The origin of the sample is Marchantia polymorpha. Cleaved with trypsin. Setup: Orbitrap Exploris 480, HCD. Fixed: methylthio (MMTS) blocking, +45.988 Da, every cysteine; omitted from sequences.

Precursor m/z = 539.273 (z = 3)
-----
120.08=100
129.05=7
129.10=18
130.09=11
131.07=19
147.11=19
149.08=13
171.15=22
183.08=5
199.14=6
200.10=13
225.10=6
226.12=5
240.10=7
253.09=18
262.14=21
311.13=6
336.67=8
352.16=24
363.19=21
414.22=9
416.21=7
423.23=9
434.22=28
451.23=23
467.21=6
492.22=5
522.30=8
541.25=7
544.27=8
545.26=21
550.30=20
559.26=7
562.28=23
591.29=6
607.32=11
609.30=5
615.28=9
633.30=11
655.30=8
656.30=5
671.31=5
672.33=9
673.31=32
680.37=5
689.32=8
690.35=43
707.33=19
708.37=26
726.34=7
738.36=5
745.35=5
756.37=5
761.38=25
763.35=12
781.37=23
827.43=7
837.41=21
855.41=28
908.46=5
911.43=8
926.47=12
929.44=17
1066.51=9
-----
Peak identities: [(147.11, "y1"), (262.14, "y2"), (363.19, "y3"), (434.22, "y4"), (562.28, "y5"), (761.38, "y7"), (1066.51, "y10"), (199.14, "b2"), (451.23, "b4"), (226.12, "b4²⁺"), (550.30, "b5"), (607.32, "b6"), (708.37, "b7"), (926.47, "b9"), (129.10, "y1-H2O"), (130.09, "y1-NH3"), (416.21, "y4-H2O"), (544.27, "y5-H2O"), (545.26, "y5-NH3"), (672.33, "y6-H2O"), (673.31, "y6-NH3"), (336.67, "y6-H2O²⁺"), (726.34, "b14-H2O²⁺"), (171.15, "a2"), (423.23, "a4"), (522.30, "a5"), (680.37, "a7"), (200.10, "int. AQ"), (225.10, "int. DH-CO"), (253.09, "int. DH"), (352.16, "int. VDH"), (120.08, "immonium F")]
Peptide candidates:
1) VVDHVGTFAQQATDK	very strong
Modified residues: none; Formula: C70H110N20O24; Monoisotopic mass: 1614.8002 Da; From protein: Uncharacterized protein (AXG93_773s1690, A0A176WA71); Protein positions: 72-86; Taxon: Marchantia polymorpha; Observed mass: 1614.797 Da